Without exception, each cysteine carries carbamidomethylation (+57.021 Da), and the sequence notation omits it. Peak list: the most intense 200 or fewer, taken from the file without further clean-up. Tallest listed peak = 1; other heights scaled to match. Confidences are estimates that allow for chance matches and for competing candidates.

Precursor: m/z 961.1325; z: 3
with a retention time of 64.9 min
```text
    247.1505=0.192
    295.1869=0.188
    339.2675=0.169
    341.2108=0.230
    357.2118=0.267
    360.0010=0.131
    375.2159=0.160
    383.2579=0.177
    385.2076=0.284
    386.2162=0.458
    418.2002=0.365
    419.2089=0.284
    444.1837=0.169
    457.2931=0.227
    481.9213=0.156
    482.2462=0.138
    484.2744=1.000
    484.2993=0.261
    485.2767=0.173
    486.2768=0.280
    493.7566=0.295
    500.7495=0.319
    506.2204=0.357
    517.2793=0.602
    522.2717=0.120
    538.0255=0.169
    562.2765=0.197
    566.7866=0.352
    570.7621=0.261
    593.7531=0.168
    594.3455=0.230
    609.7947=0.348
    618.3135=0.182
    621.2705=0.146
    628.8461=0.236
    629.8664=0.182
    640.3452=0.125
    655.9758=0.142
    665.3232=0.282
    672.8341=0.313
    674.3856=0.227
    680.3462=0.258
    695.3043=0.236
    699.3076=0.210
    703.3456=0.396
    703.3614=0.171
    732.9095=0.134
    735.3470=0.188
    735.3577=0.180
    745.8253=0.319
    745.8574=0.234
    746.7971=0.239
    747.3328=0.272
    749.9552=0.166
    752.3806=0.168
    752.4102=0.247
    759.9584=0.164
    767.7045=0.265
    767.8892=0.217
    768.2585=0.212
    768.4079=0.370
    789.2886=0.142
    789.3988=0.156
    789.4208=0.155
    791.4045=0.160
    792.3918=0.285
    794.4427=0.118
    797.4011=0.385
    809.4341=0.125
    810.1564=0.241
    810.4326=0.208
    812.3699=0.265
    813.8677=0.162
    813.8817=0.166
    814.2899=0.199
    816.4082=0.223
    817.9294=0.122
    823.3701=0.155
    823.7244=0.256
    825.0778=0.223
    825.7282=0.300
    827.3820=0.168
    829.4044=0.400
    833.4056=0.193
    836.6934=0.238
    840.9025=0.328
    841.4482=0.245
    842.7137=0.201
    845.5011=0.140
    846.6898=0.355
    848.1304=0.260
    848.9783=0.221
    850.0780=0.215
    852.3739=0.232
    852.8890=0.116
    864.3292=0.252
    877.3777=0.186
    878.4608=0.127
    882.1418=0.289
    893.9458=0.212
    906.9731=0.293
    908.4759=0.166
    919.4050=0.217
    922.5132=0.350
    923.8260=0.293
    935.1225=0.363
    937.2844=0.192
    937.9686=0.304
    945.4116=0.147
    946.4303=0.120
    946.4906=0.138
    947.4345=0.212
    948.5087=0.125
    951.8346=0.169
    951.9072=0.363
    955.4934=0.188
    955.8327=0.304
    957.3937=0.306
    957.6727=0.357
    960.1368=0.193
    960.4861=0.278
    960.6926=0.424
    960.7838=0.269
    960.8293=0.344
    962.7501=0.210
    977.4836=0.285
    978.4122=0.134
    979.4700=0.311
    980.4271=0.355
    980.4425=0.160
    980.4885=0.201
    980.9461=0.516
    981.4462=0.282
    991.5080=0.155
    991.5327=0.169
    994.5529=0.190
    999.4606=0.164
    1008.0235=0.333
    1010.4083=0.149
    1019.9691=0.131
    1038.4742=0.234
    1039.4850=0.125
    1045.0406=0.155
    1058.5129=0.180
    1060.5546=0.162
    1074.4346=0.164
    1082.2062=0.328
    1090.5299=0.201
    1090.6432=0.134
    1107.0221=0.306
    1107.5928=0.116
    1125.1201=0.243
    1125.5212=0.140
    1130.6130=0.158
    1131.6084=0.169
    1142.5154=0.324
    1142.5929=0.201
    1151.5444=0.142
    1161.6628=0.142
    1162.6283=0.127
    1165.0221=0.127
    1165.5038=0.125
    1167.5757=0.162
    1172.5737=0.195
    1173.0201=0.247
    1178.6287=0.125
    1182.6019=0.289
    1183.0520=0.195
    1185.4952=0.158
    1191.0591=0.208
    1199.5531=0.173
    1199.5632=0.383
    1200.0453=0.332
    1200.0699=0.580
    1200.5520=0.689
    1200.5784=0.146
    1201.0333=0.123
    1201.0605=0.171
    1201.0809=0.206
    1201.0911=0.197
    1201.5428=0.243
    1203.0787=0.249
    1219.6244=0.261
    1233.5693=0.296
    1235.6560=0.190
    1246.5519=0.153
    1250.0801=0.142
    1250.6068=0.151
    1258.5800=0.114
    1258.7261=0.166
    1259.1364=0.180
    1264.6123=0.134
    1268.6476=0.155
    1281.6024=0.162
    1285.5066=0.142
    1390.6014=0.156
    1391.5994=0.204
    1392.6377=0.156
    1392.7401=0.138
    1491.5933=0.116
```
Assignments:
m/z 357.2118: a4
m/z 385.2076: b4
m/z 418.2002: y3
m/z 484.2744: b5
m/z 485.2767: b5 iso1
m/z 517.2793: y4
m/z 695.3043: y10(2+)
m/z 703.3456: y5
m/z 745.8253: y11(2+)
m/z 809.4341: b8
m/z 852.3739: y14(2+)
m/z 922.5132: b9
m/z 979.4700: y7
m/z 980.4271: y17(2+)
m/z 1107.5928: b11
m/z 1142.5154: y8
m/z 1178.6287: b12
m/z 1191.0591: y21-NH3(2+)
m/z 1199.5632: y21(2+)
m/z 1200.0699: y21(2+) iso1
m/z 1200.5784: y21(2+) iso2
m/z 1201.0809: y21(2+) iso3
m/z 1235.6560: b13
Possible identities:
1. GIDVVPDILANAGGVTCSYFEWVQDR (90%)
Modifications: only the fixed ones
Molecular formula: C128H193N33O41S
Theoretical neutral mass: 2880.3752 Da
Cleavages seen: 14 of 25
Order not fixed by the main ion series: G1-V4, P6-I8, A10-N11, G14-V15, C17-S18, F20-E21, Q24-R26

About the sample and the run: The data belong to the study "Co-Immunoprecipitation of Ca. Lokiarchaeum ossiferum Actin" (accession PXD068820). The sample under study is from Candidatus Lokiarchaeum ossiferum. Sample conditions: material: formaldehyde-crosslinked cell lysate; treatment: IgG beads (control); extract: immunoprecipitation, on-bead digest. Proteolytic enzyme: trypsin. Analysis was carried out on timsTOF HT.